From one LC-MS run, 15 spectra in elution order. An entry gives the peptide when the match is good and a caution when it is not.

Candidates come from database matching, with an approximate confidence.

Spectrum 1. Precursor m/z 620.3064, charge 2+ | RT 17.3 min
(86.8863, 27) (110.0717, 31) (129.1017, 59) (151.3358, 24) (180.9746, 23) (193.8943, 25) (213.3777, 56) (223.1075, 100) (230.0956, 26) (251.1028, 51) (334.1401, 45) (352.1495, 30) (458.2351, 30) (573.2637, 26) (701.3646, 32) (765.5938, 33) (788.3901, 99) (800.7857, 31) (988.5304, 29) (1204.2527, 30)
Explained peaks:
ion	m/z
a2	223.1075
b2	251.1028
b3-18	334.1401
b3	352.1495
y4	458.2351
y5	573.2637
y6	701.3646
y7	788.3901
Peptide candidates:
- SYTVSKDEGPR with an M+1 precursor (confidence 0.99)

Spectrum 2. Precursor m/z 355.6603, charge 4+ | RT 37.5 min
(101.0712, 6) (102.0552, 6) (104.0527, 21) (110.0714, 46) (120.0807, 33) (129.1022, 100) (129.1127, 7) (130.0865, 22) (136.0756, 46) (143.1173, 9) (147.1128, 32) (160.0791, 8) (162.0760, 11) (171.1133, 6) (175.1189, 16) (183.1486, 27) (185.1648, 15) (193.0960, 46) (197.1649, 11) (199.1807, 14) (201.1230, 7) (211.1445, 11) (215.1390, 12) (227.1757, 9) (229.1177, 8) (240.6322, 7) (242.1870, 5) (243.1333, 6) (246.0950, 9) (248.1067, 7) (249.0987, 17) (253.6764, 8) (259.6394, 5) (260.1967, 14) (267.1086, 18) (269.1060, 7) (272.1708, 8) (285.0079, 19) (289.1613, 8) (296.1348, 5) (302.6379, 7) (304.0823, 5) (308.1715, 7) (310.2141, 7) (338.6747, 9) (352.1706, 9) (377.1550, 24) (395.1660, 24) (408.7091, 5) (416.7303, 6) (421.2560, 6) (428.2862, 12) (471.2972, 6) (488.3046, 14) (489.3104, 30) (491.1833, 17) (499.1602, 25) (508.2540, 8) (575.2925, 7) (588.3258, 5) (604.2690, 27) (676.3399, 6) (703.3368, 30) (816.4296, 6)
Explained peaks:
ion	m/z
Imm-M	104.0527
Imm-H	110.0714
Imm-F	120.0807
y1-18	129.1022
y1-17	130.0865
y1	147.1128
y4^2	259.6394
b2	269.1060
int TGH	296.1348
y6^2	338.6747
b4	499.1602
y5	575.2925
y6	676.3399
Peptide candidates:
- HMDDIMTGHFSK with an M+1 precursor (confidence 0.90)

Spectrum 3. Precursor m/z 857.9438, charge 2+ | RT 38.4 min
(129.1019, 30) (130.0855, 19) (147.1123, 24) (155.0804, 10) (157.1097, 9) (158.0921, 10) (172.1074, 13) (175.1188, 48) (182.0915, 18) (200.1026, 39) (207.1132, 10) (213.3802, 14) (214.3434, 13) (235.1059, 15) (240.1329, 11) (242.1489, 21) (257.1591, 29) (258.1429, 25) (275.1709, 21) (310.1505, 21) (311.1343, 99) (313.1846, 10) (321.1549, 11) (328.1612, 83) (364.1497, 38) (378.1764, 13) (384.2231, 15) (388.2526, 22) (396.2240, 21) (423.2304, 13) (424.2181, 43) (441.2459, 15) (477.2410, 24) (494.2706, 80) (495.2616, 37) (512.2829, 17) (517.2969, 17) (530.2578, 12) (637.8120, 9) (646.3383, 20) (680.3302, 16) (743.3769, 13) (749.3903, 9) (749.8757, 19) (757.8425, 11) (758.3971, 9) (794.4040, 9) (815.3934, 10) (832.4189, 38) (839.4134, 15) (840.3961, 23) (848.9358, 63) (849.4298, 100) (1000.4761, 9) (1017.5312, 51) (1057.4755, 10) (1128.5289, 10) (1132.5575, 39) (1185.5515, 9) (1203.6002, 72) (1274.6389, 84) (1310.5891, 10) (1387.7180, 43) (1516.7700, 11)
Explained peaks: no ion series assigned
Peptide candidates: unassigned

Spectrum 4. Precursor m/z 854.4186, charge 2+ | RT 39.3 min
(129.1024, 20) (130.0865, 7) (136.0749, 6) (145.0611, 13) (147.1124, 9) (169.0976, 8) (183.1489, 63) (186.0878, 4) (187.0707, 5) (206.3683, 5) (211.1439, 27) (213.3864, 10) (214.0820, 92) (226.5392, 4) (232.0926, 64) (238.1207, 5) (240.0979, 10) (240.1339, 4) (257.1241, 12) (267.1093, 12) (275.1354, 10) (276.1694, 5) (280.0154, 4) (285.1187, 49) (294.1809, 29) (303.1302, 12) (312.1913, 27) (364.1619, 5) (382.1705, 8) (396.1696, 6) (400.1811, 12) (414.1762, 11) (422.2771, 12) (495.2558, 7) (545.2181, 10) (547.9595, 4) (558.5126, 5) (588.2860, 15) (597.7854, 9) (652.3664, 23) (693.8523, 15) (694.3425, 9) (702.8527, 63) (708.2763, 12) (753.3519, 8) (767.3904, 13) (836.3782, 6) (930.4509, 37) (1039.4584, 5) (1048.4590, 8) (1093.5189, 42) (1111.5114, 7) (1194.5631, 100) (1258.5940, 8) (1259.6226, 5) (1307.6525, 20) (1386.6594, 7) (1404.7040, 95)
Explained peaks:
ion	m/z
y1-18	129.1024
y1-17	130.0865
Imm-Y	136.0749
b2	145.0611
y1	147.1124
int AP	169.0976
int PI-28	183.1489
int PI	211.1439
b3-18	214.0820
b3	232.0926
a4	275.1354
y2-18	276.1694
b4-18	285.1187
y2	294.1809
b4	303.1302
int PIT	312.1913
b5-18	382.1705
b5	400.1811
y3	422.2771
b6-18	495.2558
y9^2	597.7854
y5	652.3664
y11-18^2	693.8523
y11-17^2	694.3425
y11^2	702.8527
y6	767.3904
y7	930.4509
y8	1093.5189
y9	1194.5631
y10	1307.6525
y11	1404.7040
Peptide candidates:
- SGSAPITYYDTEKFK with an M+1 precursor (confidence 0.99)

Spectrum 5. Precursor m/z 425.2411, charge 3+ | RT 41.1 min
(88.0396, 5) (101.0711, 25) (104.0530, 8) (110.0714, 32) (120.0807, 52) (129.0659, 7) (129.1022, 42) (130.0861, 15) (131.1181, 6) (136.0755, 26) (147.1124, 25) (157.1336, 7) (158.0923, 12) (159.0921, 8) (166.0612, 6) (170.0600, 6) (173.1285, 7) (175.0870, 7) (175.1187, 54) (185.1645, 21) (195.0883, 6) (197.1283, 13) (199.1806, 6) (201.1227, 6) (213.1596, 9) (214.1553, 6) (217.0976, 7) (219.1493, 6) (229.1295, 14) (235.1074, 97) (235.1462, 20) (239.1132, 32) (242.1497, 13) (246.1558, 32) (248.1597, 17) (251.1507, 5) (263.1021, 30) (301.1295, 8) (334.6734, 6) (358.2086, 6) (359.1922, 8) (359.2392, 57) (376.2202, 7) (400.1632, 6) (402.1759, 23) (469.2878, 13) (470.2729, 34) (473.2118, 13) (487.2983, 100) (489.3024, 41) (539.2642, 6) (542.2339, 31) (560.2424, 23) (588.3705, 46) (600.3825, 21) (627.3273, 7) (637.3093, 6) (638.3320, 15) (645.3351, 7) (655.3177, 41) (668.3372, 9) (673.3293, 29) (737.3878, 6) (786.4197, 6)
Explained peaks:
ion	m/z
Imm-Q	101.0711
Imm-H	110.0714
Imm-Y	136.0755
y1-17	158.0923
int SL-28	173.1285
y1	175.1187
int SL	201.1227
int LQ-28	214.1553
y2-17	229.1295
int YA	235.1074
b2	239.1132
int LQ	242.1497
y2	246.1558
int HY	301.1295
y3	359.2392
b3	402.1759
y4-18	469.2878
y4-17	470.2729
b4	473.2118
y4	487.2983
b5-18	542.2339
b5	560.2424
y5	600.3825
a6	645.3351
b6-18	655.3177
b6	673.3293
b7	786.4197
Peptide candidates:
- THYASLLQIAR with an M+1 precursor (confidence 0.99)

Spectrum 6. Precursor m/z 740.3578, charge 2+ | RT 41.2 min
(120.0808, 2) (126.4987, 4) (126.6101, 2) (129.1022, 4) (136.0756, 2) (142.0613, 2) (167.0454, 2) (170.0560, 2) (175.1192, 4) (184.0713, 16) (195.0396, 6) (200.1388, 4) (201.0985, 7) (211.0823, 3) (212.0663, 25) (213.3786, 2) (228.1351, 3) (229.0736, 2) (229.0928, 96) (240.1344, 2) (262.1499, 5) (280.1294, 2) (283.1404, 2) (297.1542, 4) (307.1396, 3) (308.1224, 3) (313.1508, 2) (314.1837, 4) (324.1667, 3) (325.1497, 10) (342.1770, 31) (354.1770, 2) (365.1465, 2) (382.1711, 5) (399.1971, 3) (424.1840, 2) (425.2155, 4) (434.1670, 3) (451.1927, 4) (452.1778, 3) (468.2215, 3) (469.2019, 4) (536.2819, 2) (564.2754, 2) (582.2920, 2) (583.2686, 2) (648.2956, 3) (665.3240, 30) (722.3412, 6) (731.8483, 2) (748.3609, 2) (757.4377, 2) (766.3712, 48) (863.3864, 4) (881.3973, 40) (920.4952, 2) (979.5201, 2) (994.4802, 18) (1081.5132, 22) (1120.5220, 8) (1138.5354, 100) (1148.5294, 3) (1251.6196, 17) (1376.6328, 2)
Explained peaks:
ion	m/z
Imm-Y	136.0756
y1	175.1192
int NI-28	200.1388
a2	201.0985
b2-18	211.0823
b2-17	212.0663
int NI	228.1351
b2	229.0928
y2	262.1499
a3	314.1837
b3-18	324.1667
b3-17	325.1497
b3	342.1770
b4-17	382.1711
b4	399.1971
y3	425.2155
b5-18	468.2215
b5-17	469.2019
b6-17	582.2920
y5-17	648.2956
y5	665.3240
precursor-17^2	731.8483
y6-18	748.3609
y6	766.3712
y7-18	863.3864
y7	881.3973
y8	994.4802
y9	1081.5132
y10-18	1120.5220
y10	1138.5354
y11	1251.6196
Peptide candidates:
- NNIGSIDTPE[Methyl]YSR (confidence 0.90)

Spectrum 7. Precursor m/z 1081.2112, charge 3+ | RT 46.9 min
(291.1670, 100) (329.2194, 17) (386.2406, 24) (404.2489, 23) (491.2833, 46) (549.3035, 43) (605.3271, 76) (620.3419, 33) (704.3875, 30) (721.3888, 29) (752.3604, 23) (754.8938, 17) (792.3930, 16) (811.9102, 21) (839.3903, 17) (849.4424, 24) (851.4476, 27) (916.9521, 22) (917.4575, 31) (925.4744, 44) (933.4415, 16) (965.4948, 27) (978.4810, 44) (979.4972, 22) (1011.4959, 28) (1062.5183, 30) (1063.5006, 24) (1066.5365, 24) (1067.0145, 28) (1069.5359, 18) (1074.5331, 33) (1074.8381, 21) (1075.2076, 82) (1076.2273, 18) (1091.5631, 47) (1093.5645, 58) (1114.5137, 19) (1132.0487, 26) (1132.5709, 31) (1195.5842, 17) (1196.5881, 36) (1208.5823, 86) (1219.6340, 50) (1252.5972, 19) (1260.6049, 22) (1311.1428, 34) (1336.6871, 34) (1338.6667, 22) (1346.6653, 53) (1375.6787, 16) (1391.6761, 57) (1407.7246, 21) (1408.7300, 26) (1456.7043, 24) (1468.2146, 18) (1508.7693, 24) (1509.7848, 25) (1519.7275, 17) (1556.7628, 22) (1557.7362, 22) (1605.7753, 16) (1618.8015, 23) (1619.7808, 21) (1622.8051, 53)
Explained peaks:
ion	m/z
y3	291.1670
b3	329.2194
b4	386.2406
y4	404.2489
y5	491.2833
b5	549.3035
y6	605.3271
b6	620.3419
y7	704.3875
b7	721.3888
y14^2	754.8938
y15^2	811.9102
b8	849.4424
y17-17^2	916.9521
b17^2	917.4575
y17^2	925.4744
y9	965.4948
b9	978.4810
y19^2	1011.4959
y20-18^2	1066.5365
y20-17^2	1067.0145
b20^2	1074.5331
precursor-17^3	1075.2076
b10	1091.5631
y10	1093.5645
b22^2	1195.5842
y22^2	1196.5881
y11	1208.5823
b11	1219.6340
y23^2	1260.6049
y24^2	1311.1428
y12	1336.6871
y25^2	1346.6653
b25^2	1375.6787
b13	1391.6761
y13	1407.7246
y13 isotope	1408.7300
y27^2	1456.7043
y14	1508.7693
y14 isotope	1509.7848
b14	1519.7275
y29^2	1556.7628
y15-17	1605.7753
b15	1618.8015
y15	1622.8051
Peptide candidates:
- KSLGYATQEIQGDQVNTAKDQNFVNSLSGK with an M+1 precursor (confidence 0.99)

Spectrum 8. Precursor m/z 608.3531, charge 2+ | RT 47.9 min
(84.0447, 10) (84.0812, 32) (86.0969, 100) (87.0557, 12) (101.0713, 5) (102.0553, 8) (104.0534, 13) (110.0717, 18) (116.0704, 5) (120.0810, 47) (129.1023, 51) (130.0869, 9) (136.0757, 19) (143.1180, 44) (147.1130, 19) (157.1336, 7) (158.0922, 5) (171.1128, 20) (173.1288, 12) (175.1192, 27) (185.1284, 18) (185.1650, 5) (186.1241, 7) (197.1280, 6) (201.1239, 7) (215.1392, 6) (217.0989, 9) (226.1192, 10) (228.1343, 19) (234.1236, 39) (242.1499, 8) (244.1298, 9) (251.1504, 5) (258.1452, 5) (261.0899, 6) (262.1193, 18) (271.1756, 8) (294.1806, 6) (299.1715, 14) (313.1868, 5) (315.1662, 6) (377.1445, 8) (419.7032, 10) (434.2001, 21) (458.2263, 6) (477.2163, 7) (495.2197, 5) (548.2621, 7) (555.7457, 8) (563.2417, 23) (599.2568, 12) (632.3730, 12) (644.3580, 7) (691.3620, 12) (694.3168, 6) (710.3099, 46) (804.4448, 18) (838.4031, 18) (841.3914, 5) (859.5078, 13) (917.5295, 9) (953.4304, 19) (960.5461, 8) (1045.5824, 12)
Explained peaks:
ion	m/z
Imm-K-17	84.0812
Imm-L/I	86.0969
Imm-N	87.0557
y1-18	129.1023
y1-17	130.0869
a2	143.1180
y1	147.1130
b2	171.1128
b3	228.1343
int GAI	242.1499
a4	271.1756
b4	299.1715
int ISN	315.1662
int ISNE[Methyl]	458.2263
y6	691.3620
y7	804.4448
y8	917.5295
y10	1045.5824
Peptide candidates:
- AVGAIISNE[Methyl]ISK (confidence 0.85)
- another sequence or form (confidence 0.15)

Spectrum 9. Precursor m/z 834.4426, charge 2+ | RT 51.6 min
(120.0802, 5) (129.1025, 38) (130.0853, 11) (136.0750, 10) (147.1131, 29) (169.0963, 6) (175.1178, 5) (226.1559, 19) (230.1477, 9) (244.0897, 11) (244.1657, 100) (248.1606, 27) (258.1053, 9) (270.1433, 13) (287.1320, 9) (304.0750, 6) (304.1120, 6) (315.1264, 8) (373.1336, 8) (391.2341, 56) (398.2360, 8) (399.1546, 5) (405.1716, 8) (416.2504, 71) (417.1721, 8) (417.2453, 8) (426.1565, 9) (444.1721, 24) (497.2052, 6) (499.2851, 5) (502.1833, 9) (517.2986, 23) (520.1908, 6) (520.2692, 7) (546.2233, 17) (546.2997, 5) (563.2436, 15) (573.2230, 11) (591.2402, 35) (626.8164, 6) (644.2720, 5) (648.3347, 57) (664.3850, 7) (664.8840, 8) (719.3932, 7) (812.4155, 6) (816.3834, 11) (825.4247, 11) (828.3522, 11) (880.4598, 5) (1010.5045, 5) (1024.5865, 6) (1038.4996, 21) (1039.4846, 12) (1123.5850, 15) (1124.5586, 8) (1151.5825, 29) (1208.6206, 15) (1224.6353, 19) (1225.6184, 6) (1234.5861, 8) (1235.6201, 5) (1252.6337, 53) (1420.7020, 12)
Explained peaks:
ion	m/z
Imm-F	120.0802
y1-18	129.1025
y1-17	130.0853
y1	147.1131
y2-18	230.1477
b2	244.0897
y2	248.1606
int TPA	270.1433
y4-18	398.2360
y4	416.2504
b4	497.2052
y5-18	499.2851
y5	517.2986
b11^2	626.8164
b5	644.2720
y12^2	664.3850
y12^2 isotope	664.8840
precursor-18^2	825.4247
b7	828.3522
a9	1010.5045
y10	1024.5865
b9	1038.4996
a10	1123.5850
b10	1151.5825
a11	1224.6353
b11-17	1235.6201
b11	1252.6337
b13	1420.7020
Peptide candidates:
- END[Dehydrated]RFPSPIITPATK (confidence 0.55)
- E[Dehydrated]NDRFPSPIITPATK (confidence 0.30)

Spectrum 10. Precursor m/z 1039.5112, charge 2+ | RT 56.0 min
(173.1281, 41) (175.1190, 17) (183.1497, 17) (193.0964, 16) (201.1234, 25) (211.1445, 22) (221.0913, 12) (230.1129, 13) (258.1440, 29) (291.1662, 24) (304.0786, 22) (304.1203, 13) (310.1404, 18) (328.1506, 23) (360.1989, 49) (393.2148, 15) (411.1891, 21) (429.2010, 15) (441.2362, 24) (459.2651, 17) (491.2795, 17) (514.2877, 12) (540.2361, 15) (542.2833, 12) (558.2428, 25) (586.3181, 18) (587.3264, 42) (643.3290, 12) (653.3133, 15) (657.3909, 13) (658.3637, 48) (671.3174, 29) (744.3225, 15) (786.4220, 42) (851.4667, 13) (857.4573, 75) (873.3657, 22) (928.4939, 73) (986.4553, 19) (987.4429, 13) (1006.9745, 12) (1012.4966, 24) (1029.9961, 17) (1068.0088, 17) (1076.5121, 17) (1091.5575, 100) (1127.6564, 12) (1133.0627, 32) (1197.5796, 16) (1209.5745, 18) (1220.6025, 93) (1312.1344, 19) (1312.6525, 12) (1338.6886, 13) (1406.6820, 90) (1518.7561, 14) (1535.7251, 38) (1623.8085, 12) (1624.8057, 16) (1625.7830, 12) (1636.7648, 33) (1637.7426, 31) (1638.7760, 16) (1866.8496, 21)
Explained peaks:
ion	m/z
y1	175.1190
a2	183.1497
b2	211.1445
int PTE-18	310.1404
int PTE	328.1506
y3	360.1989
int PTET	429.2010
b4	441.2362
y4	459.2651
a5	514.2877
b5	542.2833
int PTETE	558.2428
y5	587.3264
a6	643.3290
b6-18	653.3133
y6	658.3637
b6	671.3174
int PTETEW	744.3225
y7	786.4220
y8	857.4573
y9	928.4939
b8	986.4553
precursor-18^2	1029.9961
y10	1091.5575
y11	1220.6025
y12	1406.6820
y13	1535.7251
y14	1636.7648
y16	1866.8496
Peptide candidates:
- LPTETEWEYAAQAQVGQR with an M+1 precursor (confidence 0.99)

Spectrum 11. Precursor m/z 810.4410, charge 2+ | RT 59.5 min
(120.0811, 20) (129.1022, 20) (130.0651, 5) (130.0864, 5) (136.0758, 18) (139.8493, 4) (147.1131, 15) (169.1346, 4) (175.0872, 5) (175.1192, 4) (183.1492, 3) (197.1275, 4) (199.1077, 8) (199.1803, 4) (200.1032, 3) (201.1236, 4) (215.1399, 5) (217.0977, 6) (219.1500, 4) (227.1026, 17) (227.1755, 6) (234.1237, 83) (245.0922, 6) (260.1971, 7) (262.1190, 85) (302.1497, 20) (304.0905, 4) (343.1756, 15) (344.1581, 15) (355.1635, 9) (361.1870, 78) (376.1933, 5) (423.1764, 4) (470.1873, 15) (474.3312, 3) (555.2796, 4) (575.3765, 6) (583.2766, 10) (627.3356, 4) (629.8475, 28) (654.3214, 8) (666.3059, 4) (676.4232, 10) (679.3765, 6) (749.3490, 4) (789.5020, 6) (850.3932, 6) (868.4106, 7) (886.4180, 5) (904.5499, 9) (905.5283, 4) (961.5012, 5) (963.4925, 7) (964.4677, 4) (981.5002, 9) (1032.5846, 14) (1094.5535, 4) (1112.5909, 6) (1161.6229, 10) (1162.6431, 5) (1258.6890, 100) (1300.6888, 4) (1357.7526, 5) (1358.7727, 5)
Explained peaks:
ion	m/z
Imm-F	120.0811
y1-18	129.1022
y1-17	130.0864
y1	147.1131
int VP-28	169.1346
int VP	197.1275
int PE-28	199.1077
int LI-28	199.1803
int IT	215.1399
int PE	227.1026
int LI	227.1755
a2	234.1237
b2-17	245.0922
y2	260.1971
b2	262.1190
b3-18	343.1756
b3-17	344.1581
int PEQ	355.1635
b3	361.1870
int PEQD	470.1873
y4	474.3312
y5	575.3765
int PEQDI	583.2766
y11^2	629.8475
y6	676.4232
y12^2	679.3765
y7	789.5020
y9	1032.5846
y10	1161.6229
y11	1258.6890
y12	1357.7526
Peptide candidates:
- NFVPEQDITTTLIK with an M+1 precursor (confidence 0.99)

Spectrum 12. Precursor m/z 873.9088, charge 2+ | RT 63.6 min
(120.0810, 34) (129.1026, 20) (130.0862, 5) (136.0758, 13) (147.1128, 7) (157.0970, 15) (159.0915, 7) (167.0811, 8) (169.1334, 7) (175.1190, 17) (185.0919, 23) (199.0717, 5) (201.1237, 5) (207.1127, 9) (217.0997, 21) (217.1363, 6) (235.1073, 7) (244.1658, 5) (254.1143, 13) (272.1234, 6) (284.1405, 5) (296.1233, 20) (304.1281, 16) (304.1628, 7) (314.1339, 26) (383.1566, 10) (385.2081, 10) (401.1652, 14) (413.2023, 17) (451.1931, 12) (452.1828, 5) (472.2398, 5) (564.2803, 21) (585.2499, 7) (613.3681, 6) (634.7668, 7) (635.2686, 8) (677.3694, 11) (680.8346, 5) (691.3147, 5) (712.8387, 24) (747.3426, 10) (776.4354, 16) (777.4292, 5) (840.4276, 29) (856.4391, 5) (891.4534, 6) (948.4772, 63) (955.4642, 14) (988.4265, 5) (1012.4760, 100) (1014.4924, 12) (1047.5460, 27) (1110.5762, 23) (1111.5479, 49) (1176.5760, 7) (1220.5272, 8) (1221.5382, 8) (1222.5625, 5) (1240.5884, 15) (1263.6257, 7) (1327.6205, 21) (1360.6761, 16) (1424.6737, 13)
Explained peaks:
ion	m/z
Imm-F	120.0810
int VG-28	129.1026
Imm-Y	136.0758
int VG	157.0970
int SP-18	167.0811
y1	175.1190
int SP	185.0919
a2	207.1127
b2-18	217.0997
b2	235.1073
int SSP-18	254.1143
int SSP	272.1234
int PSE-18	296.1233
b3-18	304.1281
y2	304.1628
int PSE	314.1339
int SPSE	401.1652
int PSEV	413.2023
y3	451.1931
y4	564.2803
int PSEVGD	585.2499
y5-64	613.3681
b6	635.2686
y5	677.3694
y12^2	712.8387
y13-18^2	747.3426
y6-64	776.4354
y6	840.4276
y7-64	891.4534
y8-64	948.4772
y7	955.4642
y8	1012.4760
y9-64	1047.5460
y9	1111.5479
y10	1240.5884
y11-64	1263.6257
y11	1327.6205
y12-64	1360.6761
y12	1424.6737
Peptide candidates:
- FSSPSEVGDYILM[Oxidation]ER with an M+1 precursor (confidence 0.99)

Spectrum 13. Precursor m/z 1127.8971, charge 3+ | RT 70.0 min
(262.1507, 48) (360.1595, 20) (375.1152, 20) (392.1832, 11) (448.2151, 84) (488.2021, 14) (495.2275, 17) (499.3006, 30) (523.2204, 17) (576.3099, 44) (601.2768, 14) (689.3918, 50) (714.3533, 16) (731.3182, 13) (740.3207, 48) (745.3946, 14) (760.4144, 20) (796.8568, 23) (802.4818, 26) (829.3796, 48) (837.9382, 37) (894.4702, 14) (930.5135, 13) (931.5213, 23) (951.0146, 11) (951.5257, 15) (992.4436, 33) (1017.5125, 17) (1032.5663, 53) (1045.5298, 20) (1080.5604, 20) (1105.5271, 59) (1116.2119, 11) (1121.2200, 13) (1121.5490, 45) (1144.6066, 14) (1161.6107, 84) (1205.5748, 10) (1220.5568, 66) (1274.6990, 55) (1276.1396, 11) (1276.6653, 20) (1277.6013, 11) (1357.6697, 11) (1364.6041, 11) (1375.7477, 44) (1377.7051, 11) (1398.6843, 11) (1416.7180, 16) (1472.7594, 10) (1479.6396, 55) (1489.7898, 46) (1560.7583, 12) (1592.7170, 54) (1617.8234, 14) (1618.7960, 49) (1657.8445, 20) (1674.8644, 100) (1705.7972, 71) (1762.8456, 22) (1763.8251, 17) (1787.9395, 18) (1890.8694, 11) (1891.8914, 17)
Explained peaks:
ion	m/z
y2	262.1507
int DGSD	375.1152
int IDY	392.1832
y4	448.2151
y5	576.3099
b5	601.2768
y6	689.3918
b6	714.3533
b13-18^2	731.3182
b13^2	740.3207
y13^2	745.3946
b14^2	796.8568
y7	802.4818
b7	829.3796
y15^2	837.9382
y16^2	894.4702
y8	931.5213
y17^2	951.0146
b8	992.4436
y9	1032.5663
y20^2	1080.5604
b9	1105.5271
precursor-18^3	1121.2200
precursor-17^3	1121.5490
y10	1161.6107
b10	1220.5568
y11	1274.6990
y23^2	1276.1396
b12	1364.6041
y12	1375.7477
y13-17	1472.7594
b13	1479.6396
y13	1489.7898
b14	1592.7170
y14	1617.8234
y15-17	1657.8445
y15	1674.8644
b15	1705.7972
b16	1762.8456
y16	1787.9395
b17	1890.8694
Peptide candidates:
- NTDNRIDYIDGSDLIGQNTIETEILKGESR with an M+2 precursor (confidence 0.99)

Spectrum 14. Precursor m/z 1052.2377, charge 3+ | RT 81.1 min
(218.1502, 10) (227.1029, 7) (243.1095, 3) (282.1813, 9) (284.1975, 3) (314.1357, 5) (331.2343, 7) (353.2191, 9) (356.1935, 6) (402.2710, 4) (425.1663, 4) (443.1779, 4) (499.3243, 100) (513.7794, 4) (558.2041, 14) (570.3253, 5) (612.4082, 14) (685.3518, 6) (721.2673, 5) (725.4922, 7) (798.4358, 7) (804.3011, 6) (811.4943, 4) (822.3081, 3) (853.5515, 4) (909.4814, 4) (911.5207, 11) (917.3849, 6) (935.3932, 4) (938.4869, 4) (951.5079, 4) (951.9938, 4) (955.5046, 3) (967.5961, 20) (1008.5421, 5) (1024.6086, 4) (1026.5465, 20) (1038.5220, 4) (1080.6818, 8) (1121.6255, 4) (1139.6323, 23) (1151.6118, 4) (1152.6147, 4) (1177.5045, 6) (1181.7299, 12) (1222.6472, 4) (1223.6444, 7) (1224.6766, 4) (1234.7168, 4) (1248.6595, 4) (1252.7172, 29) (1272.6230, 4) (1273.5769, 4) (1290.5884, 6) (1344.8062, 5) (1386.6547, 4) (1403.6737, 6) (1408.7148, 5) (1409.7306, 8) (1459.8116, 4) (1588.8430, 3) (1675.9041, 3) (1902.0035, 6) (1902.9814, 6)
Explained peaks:
ion	m/z
y2	218.1502
int PE	227.1029
int NQ	243.1095
int IPA	282.1813
int PES	314.1357
y3	331.2343
int PALA	353.2191
int INQ	356.1935
y4	402.2710
int PESE	443.1779
y5	499.3243
b9^2	513.7794
int PESED	558.2041
b5	570.3253
y6	612.4082
b6	685.3518
int PESEDY	721.2673
y7	725.4922
b7	798.4358
y8	853.5515
b8	911.5207
y9	967.5961
b9-18	1008.5421
b9	1026.5465
y10	1080.6818
b10-18	1121.6255
b10	1139.6323
y11	1181.7299
b11-18	1234.7168
b11	1252.7172
y13	1459.8116
y15	1675.9041
y17	1902.0035
Peptide candidates:
- ALQEKDLLDILPESEDYTINQLIPALAK with an M+1 precursor (confidence 0.99)

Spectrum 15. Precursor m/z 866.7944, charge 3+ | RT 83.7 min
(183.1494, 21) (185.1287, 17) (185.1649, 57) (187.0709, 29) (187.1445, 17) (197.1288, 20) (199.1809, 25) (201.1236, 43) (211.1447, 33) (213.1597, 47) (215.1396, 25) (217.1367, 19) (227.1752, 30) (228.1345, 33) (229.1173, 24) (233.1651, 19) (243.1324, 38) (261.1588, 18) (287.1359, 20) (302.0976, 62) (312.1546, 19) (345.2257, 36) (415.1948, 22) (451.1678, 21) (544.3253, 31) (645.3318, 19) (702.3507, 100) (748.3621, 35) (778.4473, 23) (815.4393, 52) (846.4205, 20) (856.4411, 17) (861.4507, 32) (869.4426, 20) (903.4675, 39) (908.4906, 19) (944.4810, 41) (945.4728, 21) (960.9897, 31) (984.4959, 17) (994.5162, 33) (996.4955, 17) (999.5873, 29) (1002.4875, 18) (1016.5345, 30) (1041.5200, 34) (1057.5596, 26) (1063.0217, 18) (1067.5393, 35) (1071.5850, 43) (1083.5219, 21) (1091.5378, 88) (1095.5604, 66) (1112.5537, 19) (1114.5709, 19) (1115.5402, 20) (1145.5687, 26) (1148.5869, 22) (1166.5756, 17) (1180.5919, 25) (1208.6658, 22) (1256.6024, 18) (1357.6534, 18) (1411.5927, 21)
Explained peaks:
ion	m/z
a2	201.1236
b2	229.1173
int PVD	312.1546
y3	345.2257
b3	415.1948
y6	645.3318
y7	702.3507
y8	815.4393
b7	869.4426
y9	944.4810
y10	1057.5596
b10	1180.5919
Peptide candidates:
- LDWVLNQPVDIFVLELGANDGLR with an M+2 precursor (confidence 0.85)
- another sequence or form (confidence 0.15)

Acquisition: This one is from Maribacter sp. MAR_2009_72. Proteins were subjected to digestion with trypsin. Fragmentation: HCD; instrument: Q Exactive HF.